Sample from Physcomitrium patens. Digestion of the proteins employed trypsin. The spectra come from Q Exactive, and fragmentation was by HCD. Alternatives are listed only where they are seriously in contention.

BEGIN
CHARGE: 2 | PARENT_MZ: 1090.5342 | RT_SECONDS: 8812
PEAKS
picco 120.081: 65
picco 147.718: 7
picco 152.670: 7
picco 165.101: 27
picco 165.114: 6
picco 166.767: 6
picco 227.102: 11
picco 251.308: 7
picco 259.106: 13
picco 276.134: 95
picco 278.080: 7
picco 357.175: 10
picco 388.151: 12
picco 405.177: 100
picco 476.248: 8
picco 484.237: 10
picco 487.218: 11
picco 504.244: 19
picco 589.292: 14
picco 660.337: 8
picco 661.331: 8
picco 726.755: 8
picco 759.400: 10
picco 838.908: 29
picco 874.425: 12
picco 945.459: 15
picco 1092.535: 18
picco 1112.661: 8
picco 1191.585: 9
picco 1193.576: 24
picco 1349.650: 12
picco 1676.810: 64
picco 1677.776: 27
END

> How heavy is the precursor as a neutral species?
The m/z less the proton mass (1.00728), all multiplied by 2, is 2179.054 Da.

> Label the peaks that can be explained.
y6 589.292; y8 +VA 759.400; y9 +D 874.425; y10 +A 945.459; y11 +F 1092.535; y12 +T 1193.576; y17 1676.810; y17(2+) 838.908; b2 +FQ 276.134; b3 +E 405.177; b4 +V 504.244; b2-NH3 259.106; b3-NH3 388.151; b4-NH3 487.218; a4 476.248; PE internal 227.102; QEV internal 357.175; PETGV internal 484.237; imm F 120.081

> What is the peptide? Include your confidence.
FQEVPETGVTFADVAGADQAK - 99%

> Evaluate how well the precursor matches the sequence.
Calc. m/z 1090.5289, error +4.8 ppm.

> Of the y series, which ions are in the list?
y6, y8, y9, y10, y11, y12 and y17.